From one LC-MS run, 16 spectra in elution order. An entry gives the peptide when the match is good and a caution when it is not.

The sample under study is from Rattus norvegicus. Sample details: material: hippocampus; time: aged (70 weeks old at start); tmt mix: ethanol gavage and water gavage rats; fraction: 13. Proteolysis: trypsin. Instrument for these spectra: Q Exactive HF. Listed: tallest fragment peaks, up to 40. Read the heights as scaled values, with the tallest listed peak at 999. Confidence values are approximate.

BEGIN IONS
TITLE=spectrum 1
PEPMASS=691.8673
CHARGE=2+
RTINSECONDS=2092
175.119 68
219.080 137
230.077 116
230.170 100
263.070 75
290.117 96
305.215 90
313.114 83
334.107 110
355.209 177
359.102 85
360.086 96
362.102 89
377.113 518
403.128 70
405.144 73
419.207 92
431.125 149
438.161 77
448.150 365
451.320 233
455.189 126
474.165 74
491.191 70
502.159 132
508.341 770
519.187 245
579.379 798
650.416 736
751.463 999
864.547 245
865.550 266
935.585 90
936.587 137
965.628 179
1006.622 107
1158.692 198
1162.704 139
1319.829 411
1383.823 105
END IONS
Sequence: NDM[Oxidation]AALTAAGK[TMTpro] (confident)
Order not shown by the fragments: N1-D2
Peak annotations: y1 451.32 | y2 508.34 | y3 579.38 | y4 650.42 | y5 751.46 | y6 864.55 | y7 935.59 | y8 1006.62 | b2 230.08 | b3 377.11 | b4 448.15 | b5 519.19 | b3-CH4SO 313.11 | b3-H2O 359.10 | b3-NH3 360.09 | b4-NH3 431.13 | b5-CH4SO 455.19 | b5-NH3 502.16 | a5 491.19 | int M[Oxidation]A 219.08 | int DM[Oxidation] 263.07 | int M[Oxidation]AA 290.12 | int DM[Oxidation]A 334.11 | int DM[Oxidation]AA 405.14 | intact tag 305.22 | y6 iso1 865.55

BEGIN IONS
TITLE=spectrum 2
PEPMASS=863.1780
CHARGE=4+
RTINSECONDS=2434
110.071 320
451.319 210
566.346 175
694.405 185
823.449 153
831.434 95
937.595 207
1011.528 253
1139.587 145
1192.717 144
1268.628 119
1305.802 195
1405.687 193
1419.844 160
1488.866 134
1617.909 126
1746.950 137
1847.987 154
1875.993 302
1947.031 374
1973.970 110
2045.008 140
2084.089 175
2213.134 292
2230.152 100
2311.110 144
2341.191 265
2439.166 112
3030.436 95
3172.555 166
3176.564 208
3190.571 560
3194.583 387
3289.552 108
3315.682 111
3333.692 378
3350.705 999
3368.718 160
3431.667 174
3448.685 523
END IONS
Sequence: [TMTpro]-AEK[TMTpro]PSALNS[Phospho]EEEAHEQSTEQDK[TMTpro] (confident)
Protein match: SPARC-like protein 1 (Sparcl1, P24054) | Location: 60-81 | Order not shown by the fragments: A1-K3, P4-A6, S9-E12, S17-T18
Peak annotations: y1 451.32 | y2 566.35 | y3 694.41 | y4 823.45 | y6 1011.53 | y7 1139.59 | y8 1268.63 | y9 1405.69 | b3 937.60 | b6 1192.72 | b7 1305.80 | b8 1419.84 | b12 1973.97 | b13 2045.01 | b15 2311.11 | b16 2439.17 | b9-H3PO4 1488.87 | b10-H3PO4 1617.91 | b11-H3PO4 1746.95 | b12-H3PO4 1875.99 | b13-H3PO4 1947.03 | b14-H3PO4 2084.09 | b15-H3PO4 2213.13 | b16-H3PO4 2341.19 | immonium H 110.07

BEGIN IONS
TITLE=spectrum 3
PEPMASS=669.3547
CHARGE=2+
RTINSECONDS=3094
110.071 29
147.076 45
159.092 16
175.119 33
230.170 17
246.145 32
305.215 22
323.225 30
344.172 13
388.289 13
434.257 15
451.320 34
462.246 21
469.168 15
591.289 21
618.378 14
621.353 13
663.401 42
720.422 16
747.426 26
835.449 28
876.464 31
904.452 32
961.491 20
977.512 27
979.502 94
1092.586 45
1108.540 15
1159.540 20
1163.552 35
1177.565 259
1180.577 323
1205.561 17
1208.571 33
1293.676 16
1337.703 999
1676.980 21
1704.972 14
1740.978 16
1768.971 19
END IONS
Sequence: [TMTpro]-EALEETWR (fairly confident)
Order not shown by the fragments: A2-L3
Peak annotations: y1 175.12 | y3 462.25 | y4 591.29 | y7 904.45 | b1 434.26 | b3 618.38 | b4 747.43 | b5 876.46 | b6 977.51 | y2-NH3 344.17 | precursor 1337.70 | immonium W 159.09 | intact tag 305.22

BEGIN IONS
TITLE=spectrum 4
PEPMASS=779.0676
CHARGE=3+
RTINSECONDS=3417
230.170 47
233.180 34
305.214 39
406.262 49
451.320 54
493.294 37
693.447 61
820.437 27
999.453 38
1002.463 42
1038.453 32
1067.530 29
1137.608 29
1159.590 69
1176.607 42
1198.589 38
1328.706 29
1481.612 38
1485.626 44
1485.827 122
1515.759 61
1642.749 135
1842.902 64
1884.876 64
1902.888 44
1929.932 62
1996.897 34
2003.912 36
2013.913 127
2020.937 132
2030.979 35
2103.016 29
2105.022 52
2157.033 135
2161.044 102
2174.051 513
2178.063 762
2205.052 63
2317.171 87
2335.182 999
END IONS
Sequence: [TMTpro]-TSPTEGLADNTNDLEK[TMTpro] with a sodium ion in place of a proton (+21.982 Da) (unlocalised) (tentative)
Peak annotations: y1 451.32 | y3 693.45 | y7 1137.61 | y11 1515.76 | y14 1842.90 | y15 1929.93 | b1 406.26 | b2 493.29 | b5 820.44 | b9 1198.59 | b13 1642.75 | b15 1884.88 | precursor 2335.18 | intact tag 305.21

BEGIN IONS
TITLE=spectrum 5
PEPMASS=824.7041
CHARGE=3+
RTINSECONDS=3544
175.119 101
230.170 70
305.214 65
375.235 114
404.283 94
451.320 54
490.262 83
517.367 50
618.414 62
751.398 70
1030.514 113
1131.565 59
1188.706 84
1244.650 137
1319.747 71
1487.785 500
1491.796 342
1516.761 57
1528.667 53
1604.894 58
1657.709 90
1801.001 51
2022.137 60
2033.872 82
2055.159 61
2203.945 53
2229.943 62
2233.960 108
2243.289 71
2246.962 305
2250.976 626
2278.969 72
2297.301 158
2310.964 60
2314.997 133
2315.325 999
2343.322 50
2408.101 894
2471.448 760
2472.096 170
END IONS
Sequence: [TMTpro]-MTVDESGQLVSC[Carbamidomethyl]SM[Oxidation]DDTVR with a sodium ion in place of a proton (+21.982 Da); the site is not settled (doubtful); else [TMTpro]-M[Oxidation]TVDESGQLVSC[Carbamidomethyl]SMDDTVR and a sodium ion in place of a proton (+21.982 Da), position not fixed by the fragments (doubtful)
Peak annotations, taking the likeliest candidate: y1 175.12 | y3 375.24 | y4 490.26 | b4 751.40 | y15-CH4SO 1657.71 | b16-CH4SO 2033.87 | precursor 2472.10 | intact tag 305.21

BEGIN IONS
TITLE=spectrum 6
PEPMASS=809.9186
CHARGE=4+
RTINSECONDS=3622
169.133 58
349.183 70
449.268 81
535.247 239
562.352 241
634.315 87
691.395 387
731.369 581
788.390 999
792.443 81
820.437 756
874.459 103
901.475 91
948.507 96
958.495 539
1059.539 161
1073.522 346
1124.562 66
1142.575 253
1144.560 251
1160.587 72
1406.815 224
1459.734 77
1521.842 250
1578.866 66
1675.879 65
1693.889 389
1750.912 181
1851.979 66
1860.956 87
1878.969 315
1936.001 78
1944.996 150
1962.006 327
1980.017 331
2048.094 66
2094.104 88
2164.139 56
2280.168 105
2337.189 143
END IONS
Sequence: [TMTpro]-SGLEEPGK[TMTpro]DGDGQTLAN[Deamidated]GLGPVGESSR (fairly confident)
Order not shown by the fragments: S1-G2, G7-K8, G23-E24, S25-R27
Peak annotations: y3 349.18 | y5 535.25 | y6 634.32 | y7 731.37 | y8 788.39 | y9 901.48 | y10 958.50 | y11 1073.52 | y12 1144.56 | y21(2+) 1160.59 | b2 449.27 | b3 562.35 | b4 691.40 | b5 820.44 | b8 1406.82 | b9 1521.84 | b10 1578.87 | b11 1693.89 | b12 1750.91 | b13 1878.97 | b14 1980.02 | b16 2164.14 | b11-H2O 1675.88 | b13-H2O 1860.96 | b14-H2O 1962.01 | a5 792.44 | int PGK[TMTpro]DGD 874.46

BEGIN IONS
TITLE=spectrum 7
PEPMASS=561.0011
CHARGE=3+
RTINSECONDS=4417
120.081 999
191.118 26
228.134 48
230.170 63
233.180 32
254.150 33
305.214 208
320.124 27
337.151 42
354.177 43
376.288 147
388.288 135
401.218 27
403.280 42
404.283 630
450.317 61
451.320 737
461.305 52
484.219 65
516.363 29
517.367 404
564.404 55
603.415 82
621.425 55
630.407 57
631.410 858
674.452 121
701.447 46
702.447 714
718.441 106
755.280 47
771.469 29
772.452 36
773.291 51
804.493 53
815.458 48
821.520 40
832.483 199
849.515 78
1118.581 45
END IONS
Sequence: [TMTpro]-VINAFND[Dehydrated]GLK[TMTpro] (fairly confident)
Order not shown by the fragments: none
Peak annotations: y1 451.32 | y2 564.40 | y3 621.43 | y4 718.44 | y5 832.48 | b1 404.28 | b2 517.37 | b3 631.41 | b4 702.45 | b5 849.52 | y5-NH3 815.46 | a1 376.29 | a3 603.42 | a4 674.45 | a5 821.52 | int IN 228.13 | immonium F 120.08 | intact tag 305.21

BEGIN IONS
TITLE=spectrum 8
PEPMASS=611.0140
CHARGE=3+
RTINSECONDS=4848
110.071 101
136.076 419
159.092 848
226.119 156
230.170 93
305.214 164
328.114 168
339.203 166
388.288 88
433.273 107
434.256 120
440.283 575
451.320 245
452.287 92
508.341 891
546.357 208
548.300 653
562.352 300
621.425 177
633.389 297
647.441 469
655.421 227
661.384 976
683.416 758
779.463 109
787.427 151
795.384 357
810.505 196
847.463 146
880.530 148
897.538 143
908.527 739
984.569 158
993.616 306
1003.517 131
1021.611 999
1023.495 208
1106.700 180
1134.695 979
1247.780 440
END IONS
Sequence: [TMTpro]-ENLWSSYLT[Dehydrated]K[TMTpro] (fairly confident)
Protein match: Solute carrier family 12 member 5 (Slc12a5, Q63633) | Location: 379-388 | Order not shown by the fragments: L8-T9
Peak annotations: y1 451.32 | y3 647.44 | y4 810.51 | y5 897.54 | y6 984.57 | b1 434.26 | b2 548.30 | b3 661.38 | b4 847.46 | b6-H2O 1003.52 | a3 633.39 | immonium Y 136.08 | immonium W 159.09 | intact tag 305.21

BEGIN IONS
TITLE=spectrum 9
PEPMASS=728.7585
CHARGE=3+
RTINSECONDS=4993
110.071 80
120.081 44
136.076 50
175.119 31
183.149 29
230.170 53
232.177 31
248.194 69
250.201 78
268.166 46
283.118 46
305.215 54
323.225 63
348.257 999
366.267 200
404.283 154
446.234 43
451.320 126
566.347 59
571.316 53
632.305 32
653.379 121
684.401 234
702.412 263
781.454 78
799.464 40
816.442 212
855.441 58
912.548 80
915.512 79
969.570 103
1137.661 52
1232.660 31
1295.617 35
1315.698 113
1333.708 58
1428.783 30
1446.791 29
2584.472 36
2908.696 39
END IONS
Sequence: [TMTpro]-VPGGSPLGVSLVYSDK[TMTpro] via the M+1 peak (confident)
Order not shown by the fragments: P2-S5, V9-L11
Peak annotations: y1 451.32 | y2 566.35 | y3 653.38 | y4 816.44 | y5 915.51 | b1 404.28 | b5 702.41 | b6 799.46 | b7 912.55 | b8 969.57 | b5-H2O 684.40 | b6-H2O 781.45 | b10-H2O 1137.66 | int PLG 268.17 | immonium Y 136.08 | intact tag 305.22

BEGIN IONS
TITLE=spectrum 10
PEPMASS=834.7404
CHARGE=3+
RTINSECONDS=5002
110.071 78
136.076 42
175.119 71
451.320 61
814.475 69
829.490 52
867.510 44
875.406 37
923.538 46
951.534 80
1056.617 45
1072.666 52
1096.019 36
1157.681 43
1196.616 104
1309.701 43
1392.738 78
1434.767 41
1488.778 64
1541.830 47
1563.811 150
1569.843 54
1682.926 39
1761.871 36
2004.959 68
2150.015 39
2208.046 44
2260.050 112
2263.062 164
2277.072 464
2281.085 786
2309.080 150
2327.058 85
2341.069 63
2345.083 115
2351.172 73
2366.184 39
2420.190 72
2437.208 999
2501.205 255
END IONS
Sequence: [TMTpro]-ENEM[Oxidation]DENLEQVSGIIGNLR plus a sodium ion in place of a proton (+21.982 Da), site not determined (tentative)
Peak annotations: y1 175.12 | y8 829.49 | y10 1056.62 | y14 1563.81 | y16-CH4SO 1761.87 | y18-CH4SO 2004.96 | b5-CH4SO 875.41

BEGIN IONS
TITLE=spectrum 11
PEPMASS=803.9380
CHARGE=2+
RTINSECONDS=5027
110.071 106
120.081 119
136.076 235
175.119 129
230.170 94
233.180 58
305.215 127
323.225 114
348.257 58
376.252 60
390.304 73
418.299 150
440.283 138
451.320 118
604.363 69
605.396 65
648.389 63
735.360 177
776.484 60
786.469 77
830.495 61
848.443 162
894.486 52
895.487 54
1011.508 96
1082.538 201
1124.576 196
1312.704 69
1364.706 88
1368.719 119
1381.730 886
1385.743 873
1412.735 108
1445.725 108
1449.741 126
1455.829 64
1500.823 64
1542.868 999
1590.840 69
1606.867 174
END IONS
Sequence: [TMTpro]-ITEM[Oxidation]VYNIFR via the M+1 peak (leaning)
Peak annotations: y1 175.12 | b1 418.30 | b3 648.39 | b5 894.49 | y9-CH4SO 1124.58 | b5-CH4SO 830.50 | a1 390.30 | immonium F 120.08 | immonium Y 136.08 | intact tag 305.22 | b5 iso1 895.49

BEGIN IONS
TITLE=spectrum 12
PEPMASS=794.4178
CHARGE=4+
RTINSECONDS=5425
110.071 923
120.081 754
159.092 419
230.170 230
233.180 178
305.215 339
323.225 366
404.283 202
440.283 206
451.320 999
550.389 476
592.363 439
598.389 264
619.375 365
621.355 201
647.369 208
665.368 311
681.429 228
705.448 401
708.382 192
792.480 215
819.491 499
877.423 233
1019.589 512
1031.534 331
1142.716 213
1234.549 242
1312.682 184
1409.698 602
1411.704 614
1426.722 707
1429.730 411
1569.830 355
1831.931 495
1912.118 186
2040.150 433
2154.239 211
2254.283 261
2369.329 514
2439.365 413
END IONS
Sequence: [TMTpro]-STVLSLDWHPNNVLLAAGSC[Carbamidomethyl]DFK[TMTpro] and a sodium ion in place of a proton (+21.982 Da), position not fixed by the fragments (tentative)
Peak annotations: y1 451.32 | y2 598.39 | y14 1831.93 | b3 592.36 | b4 705.45 | b5 792.48 | y4-H2O 877.42 | immonium H 110.07 | immonium F 120.08 | immonium W 159.09 | intact tag 305.22

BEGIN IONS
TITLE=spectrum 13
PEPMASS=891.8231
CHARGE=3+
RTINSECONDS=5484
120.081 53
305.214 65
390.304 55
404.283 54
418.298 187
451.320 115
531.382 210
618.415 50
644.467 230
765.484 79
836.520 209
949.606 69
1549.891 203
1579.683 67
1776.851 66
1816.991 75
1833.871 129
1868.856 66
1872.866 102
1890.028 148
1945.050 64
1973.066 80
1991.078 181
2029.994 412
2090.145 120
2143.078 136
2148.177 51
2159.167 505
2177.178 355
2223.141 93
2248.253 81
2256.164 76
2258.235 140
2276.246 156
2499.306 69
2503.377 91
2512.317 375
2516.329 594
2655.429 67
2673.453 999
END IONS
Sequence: [TMTpro]-LILPVGPAGGNQMLEQYDK[TMTpro], carrying a sodium ion in place of a proton (+21.982 Da) at an undetermined site (tentative)
Peak annotations: y1 451.32 | y13 1776.85 | y14 1833.87 | y16 2029.99 | y17 2143.08 | y18 2256.16 | b1 418.30 | b2 531.38 | b3 644.47 | b15 1816.99 | b16 1945.05 | b18 2223.14 | a1 390.30 | precursor 2673.45 | intact tag 305.21

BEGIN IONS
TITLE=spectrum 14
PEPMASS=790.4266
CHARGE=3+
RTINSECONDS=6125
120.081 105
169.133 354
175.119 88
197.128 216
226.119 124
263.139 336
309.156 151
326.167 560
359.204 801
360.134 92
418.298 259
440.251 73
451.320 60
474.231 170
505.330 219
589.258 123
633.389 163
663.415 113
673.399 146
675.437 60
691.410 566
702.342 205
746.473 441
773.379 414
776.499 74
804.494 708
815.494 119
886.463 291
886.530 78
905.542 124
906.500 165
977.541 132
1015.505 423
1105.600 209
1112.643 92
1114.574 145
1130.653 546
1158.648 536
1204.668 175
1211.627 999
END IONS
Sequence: [TMTpro]-ISWLTN[Ammonia-loss]GVPVEIALDDPSR (leaning)
Peak annotations: y1 175.12 | y3 359.20 | y4 474.23 | y5 589.26 | y6 702.34 | y7 773.38 | y8 886.46 | y9 1015.51 | y10 1114.57 | y11 1211.63 | b1 418.30 | b2 505.33 | b3 691.41 | b4 804.49 | b5 905.54 | b8 1158.65 | b3-H2O 673.40 | a3 663.42 | a4 776.50 | a8 1130.65 | int VP-CO 169.13 | int VP 197.13

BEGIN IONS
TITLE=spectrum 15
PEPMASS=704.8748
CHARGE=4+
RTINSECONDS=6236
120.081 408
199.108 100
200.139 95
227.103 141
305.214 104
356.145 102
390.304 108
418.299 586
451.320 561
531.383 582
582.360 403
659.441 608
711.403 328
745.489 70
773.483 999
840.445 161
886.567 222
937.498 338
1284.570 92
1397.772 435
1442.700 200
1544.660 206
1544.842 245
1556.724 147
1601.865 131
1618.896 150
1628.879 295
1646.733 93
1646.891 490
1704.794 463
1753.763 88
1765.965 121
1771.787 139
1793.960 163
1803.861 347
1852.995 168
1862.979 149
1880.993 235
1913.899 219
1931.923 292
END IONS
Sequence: [TMTpro]-ILQNIQVFDFTFSPEEMK[TMTpro] with a sodium ion in place of a proton (+21.982 Da); the site is not settled (fairly confident)
Protein match: Aldo-keto reductase family 1 member A1 (Akr1a1, P51635) | Location: 270-287
Peak annotations: y1 451.32 | y2 582.36 | y3 711.40 | y4 840.45 | y5 937.50 | y10 1556.72 | b1 418.30 | b2 531.38 | b3 659.44 | b4 773.48 | b5 886.57 | b9 1397.77 | b10 1544.84 | y13-NH3 1913.90 | a1 390.30 | a4 745.49 | int PE-CO 199.11 | int PE 227.10 | int PEE 356.15 | immonium F 120.08 | intact tag 305.21

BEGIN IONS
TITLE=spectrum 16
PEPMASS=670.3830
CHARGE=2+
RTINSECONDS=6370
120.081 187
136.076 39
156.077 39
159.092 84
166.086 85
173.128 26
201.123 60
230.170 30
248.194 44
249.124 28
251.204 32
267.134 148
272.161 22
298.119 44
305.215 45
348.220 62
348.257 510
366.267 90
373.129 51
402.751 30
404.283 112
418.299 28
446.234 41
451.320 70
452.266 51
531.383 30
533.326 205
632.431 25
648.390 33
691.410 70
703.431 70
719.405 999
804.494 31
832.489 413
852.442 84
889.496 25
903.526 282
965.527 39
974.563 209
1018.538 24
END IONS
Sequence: [TMTpro]-VEWIAAVTF (confident)
Protein match: CDGSH iron-sulfur domain-containing protein 1 (Cisd1, B0K020) | Location: 11-19 | Order not shown by the fragments: none
Peak annotations: y1 166.09 | y2 267.13 | b1 404.28 | b2 533.33 | b3 719.41 | b4 832.49 | b5 903.53 | b6 974.56 | y2-H2O 249.12 | a3 691.41 | a4 804.49 | int VT-CO 173.13 | int VT 201.12 | int AVT 272.16 | immonium F 120.08 | immonium W 159.09 | intact tag 305.22